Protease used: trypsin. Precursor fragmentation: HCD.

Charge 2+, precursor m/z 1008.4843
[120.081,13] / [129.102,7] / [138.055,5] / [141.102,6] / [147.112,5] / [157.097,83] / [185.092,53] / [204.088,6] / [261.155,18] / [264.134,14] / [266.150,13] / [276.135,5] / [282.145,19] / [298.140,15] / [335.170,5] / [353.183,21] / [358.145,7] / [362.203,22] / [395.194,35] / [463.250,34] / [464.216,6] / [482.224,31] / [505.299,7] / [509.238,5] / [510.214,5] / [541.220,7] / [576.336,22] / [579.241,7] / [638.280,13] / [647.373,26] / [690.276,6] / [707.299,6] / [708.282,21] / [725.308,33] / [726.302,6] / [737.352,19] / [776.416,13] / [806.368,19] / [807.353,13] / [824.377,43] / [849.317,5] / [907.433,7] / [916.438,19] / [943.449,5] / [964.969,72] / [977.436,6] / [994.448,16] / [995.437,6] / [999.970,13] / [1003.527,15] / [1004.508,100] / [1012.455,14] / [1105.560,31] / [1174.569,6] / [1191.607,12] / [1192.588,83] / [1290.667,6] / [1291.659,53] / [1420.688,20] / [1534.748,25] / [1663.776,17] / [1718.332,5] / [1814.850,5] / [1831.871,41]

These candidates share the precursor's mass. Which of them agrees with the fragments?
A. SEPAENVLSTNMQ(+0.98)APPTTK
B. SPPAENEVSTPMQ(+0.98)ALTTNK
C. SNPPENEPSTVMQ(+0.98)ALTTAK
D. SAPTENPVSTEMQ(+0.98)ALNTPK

B, i.e. SPPAENEVSTPMQ(+0.98)ALTTNK. b and y ions that find a matching peak: 2 for A, 24 for B, 3 for C and 2 for D.

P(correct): 0.99
Identified fragments: 129.102 y1-H2O | 147.112 y1 | 157.097 a2 | 185.092 b2 | 261.155 y2 | 264.134 b3-H2O | 266.150 int(PPA) | 282.145 b3 | 298.140 int(PAE) | 335.170 b4-H2O | 353.183 b4 | 358.145 int(PMQ(+0.98)) | 362.203 y3 | 395.194 int(PPAE) | 463.250 y4 | 464.216 b5-H2O | 482.224 b5 | 509.238 int(PPAEN) | 576.336 y5 | 579.241 b6-NH3 | 638.280 int(PPAENE) | 647.373 y6 | 707.299 b7-H2O | 708.282 b7-NH3 | 725.308 b7 | 776.416 y7 | 806.368 b8-H2O | 807.353 b8-NH3 | 824.377 b8 | 907.433 y17-H2O²⁺ | 916.438 y17²⁺ | 964.969 y18²⁺ | 994.448 b10-H2O | 995.437 b10-NH3 | 999.970 p-NH3²⁺ | 1004.508 y9 | 1012.455 b10 | 1105.560 y10 | 1174.569 y11-H2O | 1192.588 y11 | 1291.659 y12 | 1420.688 y13 | 1534.748 y14 | 1663.776 y15 | 1814.850 y17-NH3 | 1831.871 y17